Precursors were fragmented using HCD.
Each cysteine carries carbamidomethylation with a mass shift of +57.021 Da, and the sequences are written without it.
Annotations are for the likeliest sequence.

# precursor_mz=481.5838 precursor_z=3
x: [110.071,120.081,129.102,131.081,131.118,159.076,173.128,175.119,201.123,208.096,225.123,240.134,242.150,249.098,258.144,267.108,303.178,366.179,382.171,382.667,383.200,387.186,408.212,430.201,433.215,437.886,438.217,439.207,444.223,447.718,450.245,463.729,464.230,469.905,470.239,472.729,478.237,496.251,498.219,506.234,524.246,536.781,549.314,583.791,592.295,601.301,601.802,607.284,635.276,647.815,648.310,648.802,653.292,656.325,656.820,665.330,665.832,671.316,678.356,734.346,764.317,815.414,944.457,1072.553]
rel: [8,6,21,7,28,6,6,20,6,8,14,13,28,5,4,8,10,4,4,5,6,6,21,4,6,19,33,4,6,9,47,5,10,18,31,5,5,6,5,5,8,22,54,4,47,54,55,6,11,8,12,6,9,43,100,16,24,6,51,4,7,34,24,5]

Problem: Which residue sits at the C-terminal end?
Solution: Arginine, R.

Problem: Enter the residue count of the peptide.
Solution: 11 residues in total.

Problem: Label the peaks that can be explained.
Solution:
| m/z | ion |
|---|---|
| 175.119 | y1+ |
| 303.178 | y2+ |
| 450.245 | y3+ |
| 549.314 | y4+ |
| 678.356 | y5+ |
| 815.414 | y6+ |
| 408.212 | y6++ |
| 944.457 | y7+ |
| 472.729 | y7++ |
| 1072.553 | y8+ |
| 536.781 | y8++ |
| 601.301 | y9++ |
| 665.330 | y10++ |
| 242.150 | b2+ |
| 383.200 | b6++ |
| 447.718 | b7++ |
| 433.215 | y3-NH3+ |
| 463.729 | y7-H2O++ |
| 592.295 | y9-H2O++ |
| 656.325 | y10-H2O++ |
| 656.820 | y10-NH3++ |
| 225.123 | b2-NH3+ |
| 439.207 | b7-NH3++ |
| 240.134 | internal EK-H2O |
| 249.098 | internal EH-H2O |
| 258.144 | internal EK |
| 267.108 | internal EH |
| 366.179 | internal HEV |
| 387.186 | internal EKE |
| 524.246 | internal EKEH |
| 110.071 | immonium H |
| 120.081 | immonium F |
| 601.802 | y9++ isotope |
| 665.832 | y10++ isotope |

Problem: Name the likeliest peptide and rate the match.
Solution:
* LQEKEHEVFQR (0.99)

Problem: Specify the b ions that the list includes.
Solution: b2, b6 and b7.

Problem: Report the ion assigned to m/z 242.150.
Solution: m/z 242.150 is labelled b2+, which refers to the first 2 residues (LQ), charge 1+.

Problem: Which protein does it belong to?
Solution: DnaJ homolog subfamily A member 2 (DNAJA2, O60884), residues 252 to 262.

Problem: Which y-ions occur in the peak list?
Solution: y1, y2, y3, y4, y5, y6, y7, y8, y9 and y10.